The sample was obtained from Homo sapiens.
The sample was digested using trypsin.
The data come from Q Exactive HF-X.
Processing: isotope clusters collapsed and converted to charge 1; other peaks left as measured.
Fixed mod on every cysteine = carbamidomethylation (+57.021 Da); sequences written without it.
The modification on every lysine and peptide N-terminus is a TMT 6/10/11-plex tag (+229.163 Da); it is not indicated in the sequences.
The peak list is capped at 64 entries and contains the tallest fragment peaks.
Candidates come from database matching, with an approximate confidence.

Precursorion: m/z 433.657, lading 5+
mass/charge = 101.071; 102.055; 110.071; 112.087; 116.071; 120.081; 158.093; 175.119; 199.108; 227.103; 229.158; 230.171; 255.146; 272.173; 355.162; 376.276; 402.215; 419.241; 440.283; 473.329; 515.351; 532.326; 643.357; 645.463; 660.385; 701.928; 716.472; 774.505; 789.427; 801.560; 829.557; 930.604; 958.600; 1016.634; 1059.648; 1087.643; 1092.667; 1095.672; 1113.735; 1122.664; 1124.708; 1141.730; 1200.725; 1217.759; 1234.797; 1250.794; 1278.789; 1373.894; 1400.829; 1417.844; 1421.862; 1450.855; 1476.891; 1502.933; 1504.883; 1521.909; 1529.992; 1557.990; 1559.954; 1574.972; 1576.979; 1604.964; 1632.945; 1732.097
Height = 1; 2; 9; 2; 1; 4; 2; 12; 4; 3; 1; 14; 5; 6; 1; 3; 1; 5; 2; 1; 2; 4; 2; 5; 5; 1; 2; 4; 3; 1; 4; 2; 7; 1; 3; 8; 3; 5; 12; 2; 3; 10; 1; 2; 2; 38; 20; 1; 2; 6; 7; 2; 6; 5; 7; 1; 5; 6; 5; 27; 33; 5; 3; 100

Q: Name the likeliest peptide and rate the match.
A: ARPVMKHPEQIFPR
Chance of being right: 99%

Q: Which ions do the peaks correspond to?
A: y1 175.119, y2 272.173, y3 419.241, y4 532.326, y5 660.385, y6 789.427, b2++ 229.158, b6 1141.730, b7 1278.789, b9 1504.883, b10 1632.945, y1-NH3 158.093, y2-NH3 255.146, y3-NH3 402.215, y5-NH3 643.357, b2-NH3 440.283, b6-NH3 1124.708, a6 1113.735, a7 1250.794, a9 1476.891, PEQ internal 355.162, immonium Q 101.071, immonium E 102.055, immonium H 110.071, immonium R-NH3 112.087, immonium F 120.081, whole tag 230.171

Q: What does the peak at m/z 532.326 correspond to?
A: m/z 532.326 is due to y4, that is, the last 4 residues (IFPR), charge 1+.

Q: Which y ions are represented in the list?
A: y1, y2, y3, y4, y5 and y6.

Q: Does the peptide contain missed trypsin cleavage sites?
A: Yes, 1: after K6.